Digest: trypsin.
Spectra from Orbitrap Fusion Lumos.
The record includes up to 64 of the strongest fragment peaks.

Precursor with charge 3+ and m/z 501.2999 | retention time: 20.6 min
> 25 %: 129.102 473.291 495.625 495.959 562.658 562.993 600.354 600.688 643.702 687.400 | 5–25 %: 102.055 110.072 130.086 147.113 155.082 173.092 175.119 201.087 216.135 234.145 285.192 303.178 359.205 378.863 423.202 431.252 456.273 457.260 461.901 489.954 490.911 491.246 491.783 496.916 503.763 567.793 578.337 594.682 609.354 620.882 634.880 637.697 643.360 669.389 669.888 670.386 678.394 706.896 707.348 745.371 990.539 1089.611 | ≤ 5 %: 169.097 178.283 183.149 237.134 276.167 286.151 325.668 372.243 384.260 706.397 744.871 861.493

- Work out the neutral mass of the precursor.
  1500.878 Da, i.e. (m/z − 1.00728) × 3.

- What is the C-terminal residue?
  Lysine [K].

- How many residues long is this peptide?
  It contains 13 residues.

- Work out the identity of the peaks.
  147.113 y1+ +K, 234.145 y2+ +S, 861.493 y7+, 431.252 y7++, 990.539 y8+ +E, 1089.611 y9+ +V, 609.354 y10++ +K, 687.400 y12++ +GV, 285.192 b3+ +KGV, 456.273 b8++, 578.337 b10++ +PF, 634.880 b11++ +L, 678.394 b12++ +S, 129.102 y1-H2O+, 130.086 y1-NH3+, 216.135 y2-H2O+, 600.354 y10-H2O++, 169.097 b2-NH3+, 669.389 b12-H2O++, 495.625 precursor-NH3+++, 384.260 internal-GVKV, 102.055 immonium E, 495.959 precursor-NH3+++ isotope, 669.888 b12-H2O++ isotope, 670.386 b12-H2O++ 2nd isotope

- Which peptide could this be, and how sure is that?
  {"KGVKVENRPFLSK": 0.99}